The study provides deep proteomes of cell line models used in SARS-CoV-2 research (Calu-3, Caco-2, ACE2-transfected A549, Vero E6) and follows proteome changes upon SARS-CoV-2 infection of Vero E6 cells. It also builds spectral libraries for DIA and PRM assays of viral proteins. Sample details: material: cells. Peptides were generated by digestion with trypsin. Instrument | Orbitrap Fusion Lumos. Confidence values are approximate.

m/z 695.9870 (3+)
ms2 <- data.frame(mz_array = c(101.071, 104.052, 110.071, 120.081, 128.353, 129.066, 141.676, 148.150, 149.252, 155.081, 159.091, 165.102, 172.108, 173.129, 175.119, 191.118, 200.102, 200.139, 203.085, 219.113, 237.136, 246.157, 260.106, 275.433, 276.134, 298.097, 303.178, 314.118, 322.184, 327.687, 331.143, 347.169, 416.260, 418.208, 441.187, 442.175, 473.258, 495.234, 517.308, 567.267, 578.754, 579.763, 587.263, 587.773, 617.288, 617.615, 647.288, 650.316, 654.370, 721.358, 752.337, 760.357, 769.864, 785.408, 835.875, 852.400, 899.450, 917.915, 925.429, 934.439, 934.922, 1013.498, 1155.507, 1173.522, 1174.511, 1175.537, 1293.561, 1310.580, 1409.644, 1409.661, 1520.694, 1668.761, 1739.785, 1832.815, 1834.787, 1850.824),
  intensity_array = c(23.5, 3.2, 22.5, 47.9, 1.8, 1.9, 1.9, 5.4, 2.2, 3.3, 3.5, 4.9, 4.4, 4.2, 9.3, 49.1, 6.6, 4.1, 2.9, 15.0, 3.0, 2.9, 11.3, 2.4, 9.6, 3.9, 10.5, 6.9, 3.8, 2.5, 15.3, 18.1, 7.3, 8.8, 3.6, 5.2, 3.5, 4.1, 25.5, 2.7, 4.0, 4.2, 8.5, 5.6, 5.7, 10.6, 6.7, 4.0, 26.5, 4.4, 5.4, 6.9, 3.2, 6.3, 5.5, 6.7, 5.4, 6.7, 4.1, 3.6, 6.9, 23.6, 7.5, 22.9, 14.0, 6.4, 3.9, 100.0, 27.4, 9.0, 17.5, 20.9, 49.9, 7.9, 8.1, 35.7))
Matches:
1. AFQAMQVHC(cam)NNMHTLGAR - 0.99
Mods: carbamidomethylation on C9 | Chemical formula: C86H136N30O25S3 | Calculated monoisotopic mass: 2084.9455 Da | Error: -3.0 ppm | Cleavages seen: 15 of 17 | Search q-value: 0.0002 | Observed mass: 2084.939 Da | Order taken from the database: A1-F2, M5-Q6
Peak identities: 101.071 [immonium Q], 104.052 [immonium M], 110.071 [immonium H], 120.081 [immonium F], 129.066 [int GA], 172.108 [int QA-CO], 175.119 [y1+], 191.118 [a2+], 200.102 [int QA], 203.085 [int AM], 219.113 [b2+], 237.136 [int VH], 246.157 [y2+], 260.106 [int MQ], 276.134 [int FQ], 298.097 [int HC(cam)], 303.178 [y3+], 327.687 [y6++], 331.143 [int QAM], 347.169 [b3+], 416.260 [y4+], 418.208 [b4+], 517.308 [y5+], 578.754 [y10-NH3++], 587.263 [y10++], 647.288 [y11-NH3++], 654.370 [y6+], 760.357 [y13-H2O++], 785.408 [y7+], 899.450 [y8+], 925.429 [y16-H2O++], 934.439 [y16++], 1013.498 [y9+], 1155.507 [y10-H2O+], 1173.522 [y10+], 1293.561 [y11-NH3+], 1310.580 [y11+], 1409.644 [y12+], 1520.694 [y13-NH3+], 1668.761 [y14+], 1739.785 [y15+], 1850.824 [y16-NH3+]